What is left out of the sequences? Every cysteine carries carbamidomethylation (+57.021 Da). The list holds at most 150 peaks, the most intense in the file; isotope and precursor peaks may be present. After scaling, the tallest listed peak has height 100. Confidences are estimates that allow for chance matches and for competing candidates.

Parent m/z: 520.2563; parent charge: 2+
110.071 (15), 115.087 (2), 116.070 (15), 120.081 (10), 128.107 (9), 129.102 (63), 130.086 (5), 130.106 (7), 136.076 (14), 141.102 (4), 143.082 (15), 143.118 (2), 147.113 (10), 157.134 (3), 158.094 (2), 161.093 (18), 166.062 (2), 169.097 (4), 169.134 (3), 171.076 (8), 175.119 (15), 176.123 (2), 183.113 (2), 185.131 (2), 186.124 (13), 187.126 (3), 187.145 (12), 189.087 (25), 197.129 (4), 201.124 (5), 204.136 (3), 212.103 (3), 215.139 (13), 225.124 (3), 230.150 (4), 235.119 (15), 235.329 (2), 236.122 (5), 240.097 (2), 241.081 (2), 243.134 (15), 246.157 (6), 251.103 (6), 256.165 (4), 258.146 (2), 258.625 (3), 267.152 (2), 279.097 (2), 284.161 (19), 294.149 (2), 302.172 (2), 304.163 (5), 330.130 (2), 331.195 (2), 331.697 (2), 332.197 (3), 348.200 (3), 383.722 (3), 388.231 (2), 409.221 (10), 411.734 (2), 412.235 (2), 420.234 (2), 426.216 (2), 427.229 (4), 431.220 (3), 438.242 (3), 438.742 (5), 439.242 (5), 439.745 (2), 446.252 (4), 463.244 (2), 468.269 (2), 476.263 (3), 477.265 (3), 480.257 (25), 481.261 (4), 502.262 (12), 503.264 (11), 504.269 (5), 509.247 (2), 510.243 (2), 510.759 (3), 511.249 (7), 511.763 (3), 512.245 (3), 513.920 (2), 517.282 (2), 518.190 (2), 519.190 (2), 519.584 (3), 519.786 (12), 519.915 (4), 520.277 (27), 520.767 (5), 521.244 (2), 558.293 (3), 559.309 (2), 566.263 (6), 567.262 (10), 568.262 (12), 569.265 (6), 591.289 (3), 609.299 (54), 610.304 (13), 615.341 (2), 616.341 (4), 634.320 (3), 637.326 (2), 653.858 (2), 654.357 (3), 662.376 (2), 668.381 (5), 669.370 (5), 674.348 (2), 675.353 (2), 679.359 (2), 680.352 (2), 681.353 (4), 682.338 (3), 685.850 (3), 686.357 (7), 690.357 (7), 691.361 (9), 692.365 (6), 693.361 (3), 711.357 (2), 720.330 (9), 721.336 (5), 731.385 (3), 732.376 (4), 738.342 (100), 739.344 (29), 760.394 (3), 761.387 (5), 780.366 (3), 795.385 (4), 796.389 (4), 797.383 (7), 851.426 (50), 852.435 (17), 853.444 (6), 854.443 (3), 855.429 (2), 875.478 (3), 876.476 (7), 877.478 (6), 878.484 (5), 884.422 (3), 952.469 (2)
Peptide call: STIEEAYAR, 99%
Mods: none
Chemical formula: C44H70N12O17
Calculated mass: 1038.4982 Da
Mass error: -0.1 ppm
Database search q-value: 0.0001
Neutral mass: 1038.498 Da
Order not shown by the fragments: none
Peak assignments:
- Y immonium, 136.076
- y1-17, 158.094
- a2, 161.093
- b2-18, 171.076
- y1, 175.119
- y1 M+1, 176.123
- int(TI-28), 187.145
- b2, 189.087
- int(TI-18), 197.129
- int(TI), 215.139
- int(IE-18), 225.124
- int(IE), 243.134
- y2, 246.157
- b3-18, 284.161
- b3, 302.172
- int(EEA), 330.130
- y3, 409.221
- y7(2+), 426.216
- y4, 480.257
- y4 M+1, 481.261
- precursor-18(2+), 511.249
- y5-18, 591.289
- y5, 609.299
- y5 M+1, 610.304
- y6-18, 720.330
- y6-18 M+1, 721.336
- y6, 738.342
- y6 M+1, 739.344
- y7, 851.426
- y7 M+1, 852.435
- y7 M+2, 853.444
- y7 M+3, 854.443
- y8, 952.469

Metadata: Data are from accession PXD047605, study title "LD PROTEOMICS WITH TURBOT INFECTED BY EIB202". The specimen is from Scophthalmus maximus. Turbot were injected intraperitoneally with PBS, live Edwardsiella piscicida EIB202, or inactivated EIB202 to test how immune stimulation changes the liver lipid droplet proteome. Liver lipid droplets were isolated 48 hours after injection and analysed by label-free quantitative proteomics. Sample details: material: liver lipid droplets; time: 48 hours post-injection; treatment: PBS injection (control). Peptides were produced with trypsin as the protease. How were the spectra acquired? On Q Exactive HF, using HCD.